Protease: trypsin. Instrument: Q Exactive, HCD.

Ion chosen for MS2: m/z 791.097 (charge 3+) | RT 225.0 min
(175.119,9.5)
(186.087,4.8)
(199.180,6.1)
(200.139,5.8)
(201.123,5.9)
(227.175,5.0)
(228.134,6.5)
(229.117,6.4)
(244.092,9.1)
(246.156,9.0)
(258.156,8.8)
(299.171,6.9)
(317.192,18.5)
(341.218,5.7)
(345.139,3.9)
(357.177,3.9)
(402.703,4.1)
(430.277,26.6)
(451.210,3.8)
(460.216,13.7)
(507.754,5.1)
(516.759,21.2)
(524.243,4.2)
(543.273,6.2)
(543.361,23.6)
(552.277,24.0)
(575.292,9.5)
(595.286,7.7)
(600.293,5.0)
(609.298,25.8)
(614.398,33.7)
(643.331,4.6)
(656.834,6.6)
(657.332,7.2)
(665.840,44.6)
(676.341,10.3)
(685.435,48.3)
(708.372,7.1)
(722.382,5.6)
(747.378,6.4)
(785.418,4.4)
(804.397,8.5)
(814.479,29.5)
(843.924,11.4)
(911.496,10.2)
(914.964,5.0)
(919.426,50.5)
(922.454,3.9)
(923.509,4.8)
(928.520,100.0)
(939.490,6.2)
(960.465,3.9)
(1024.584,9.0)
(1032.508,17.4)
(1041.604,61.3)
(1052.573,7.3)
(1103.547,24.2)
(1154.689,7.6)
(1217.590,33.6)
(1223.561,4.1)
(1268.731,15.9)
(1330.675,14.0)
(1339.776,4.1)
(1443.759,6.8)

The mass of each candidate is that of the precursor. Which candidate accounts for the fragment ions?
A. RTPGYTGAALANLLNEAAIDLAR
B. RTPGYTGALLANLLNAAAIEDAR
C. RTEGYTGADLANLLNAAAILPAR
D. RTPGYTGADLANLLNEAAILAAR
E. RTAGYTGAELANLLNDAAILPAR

RTPGYTGADLANLLNEAAILAAR, labeled D. How many b and y ions match? 7 for A, 7 for B, 3 for C, 32 for D and 3 for E.

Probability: 99%
Assigned peaks:
- y9, 928.520
- y10, 1041.604
- b9, 919.426
- y7, 685.435
- b13^2, 665.840
- y6, 614.398
- b12, 1217.590
- y8, 814.479
- y4, 430.277
- b12^2, 609.298
- b11, 1103.547
- b11^2, 552.277
- y5, 543.361
- b10^2, 516.759
- y3, 317.192
- b10, 1032.508
- y12, 1268.731
- b13, 1330.675
- b9^2, 460.216
- b16^2, 843.924
- b6, 676.341
- y9-NH3, 911.496
- b5, 575.292
- y1, 175.119
- internal-NE, 244.092
- y10-NH3, 1024.584
- y2, 246.156
- b2, 258.156
- b8, 804.397
- y11, 1154.689
- b13-NH3^2, 657.332
- internal-LAN, 299.171
- b14, 1443.759
- b13-H2O^2, 656.834
- internal-NL, 228.134
- internal-DL, 229.117
- b11-H2O^2, 543.273
- internal-LL-CO, 199.180
- internal-DL-CO, 201.123
- internal-NL-CO, 200.139
- internal-NLL, 341.218
- b14^2, 722.382
- b10-H2O^2, 507.754
- b12-H2O^2, 600.293
- b18^2, 914.964
- internal-LL, 227.175
- internal-AN, 186.087
- p-NH3^3, 785.418
- y13, 1339.776
- b8^2, 402.703
- internal-TGAD, 345.139
- internal-LNE, 357.177
- b9-H2O^2, 451.210